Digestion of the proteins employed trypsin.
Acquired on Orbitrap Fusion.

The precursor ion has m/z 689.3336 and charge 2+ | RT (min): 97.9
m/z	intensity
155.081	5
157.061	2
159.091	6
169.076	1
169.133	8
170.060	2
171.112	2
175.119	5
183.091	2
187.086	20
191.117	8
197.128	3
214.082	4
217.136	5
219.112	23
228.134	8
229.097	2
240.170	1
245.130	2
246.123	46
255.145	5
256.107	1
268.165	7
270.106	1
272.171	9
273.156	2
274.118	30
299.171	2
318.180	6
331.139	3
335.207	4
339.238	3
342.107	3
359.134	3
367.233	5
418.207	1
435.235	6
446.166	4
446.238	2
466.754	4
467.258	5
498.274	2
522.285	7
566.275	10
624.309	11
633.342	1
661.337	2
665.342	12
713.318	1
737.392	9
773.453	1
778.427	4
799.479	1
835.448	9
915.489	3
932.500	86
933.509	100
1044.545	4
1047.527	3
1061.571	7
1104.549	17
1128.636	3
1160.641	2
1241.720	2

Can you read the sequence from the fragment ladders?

The neutral mass is 1376.653 Da for the 2+ precursor at m/z 689.3336.

Series: y; read from: C-terminus; start: water plus a proton (19.018):
y1 175.119: +156.101 = R
y2 272.171: +97.052 = P
y3 435.235: +163.064 = Y
y4 566.275: +131.040 = M
y5 665.342: +99.067 = V
y6 778.427: +113.085 = L/I
y7 835.448: +57.021 = G
y8 932.500: +97.052 = P
y9 1047.527: +115.027 = D
y10 1104.549: +57.022 = G
MH+ exceeds the last y ion by 273.11, corresponding to perhaps C(+57.02) + L/I, or S + W (order unknown)

The b-ion series, read from the N-terminus, with a start of 1.007 (one proton):
b2 274.118: +273.111 = perhaps C(+57.02) + L/I, or S + W (order unknown)
b3 331.139: +57.021 = G
b4 446.166: +115.027 = D
b ion 713.318: +267.152 = a gap of unknown composition

Together the steps give {273.111}GDPGLVMYPR, with each open stretch written as its mass. Any L could be I.

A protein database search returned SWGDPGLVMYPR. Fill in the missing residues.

SW accounts for the 273.111 gap (calc. 273.111).
Total: 1376.655 Da calculated, 1376.653 Da from the precursor.

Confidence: 0.98
Assignments:
155.081 internal-PG
159.091 imm(W)
171.112 internal-GL
175.119 y1
246.123 a2
255.145 y2-NH3
256.107 b2-H2O
268.165 internal-PGL
270.106 internal-GDP
272.171 y2
274.118 b2
331.139 b3
359.134 internal-WGD
367.233 internal-PGLV
418.207 y3-NH3
435.235 y3
446.166 b4
466.754 y8++
467.258 y8++ isotope
498.274 internal-PGLVM
566.275 y4
661.337 internal-PGLVMY
665.342 y5
713.318 b7
778.427 y6
835.448 y7
932.500 y8
1047.527 y9
1104.549 y10
Probable co-eluting peptide: FAVQPVLGSAFSR [z=2] - b2 219.112, b3 318.180, b4 446.238, y6 624.309, y7 737.392, y9 933.509, y10 1061.571, y11 1160.641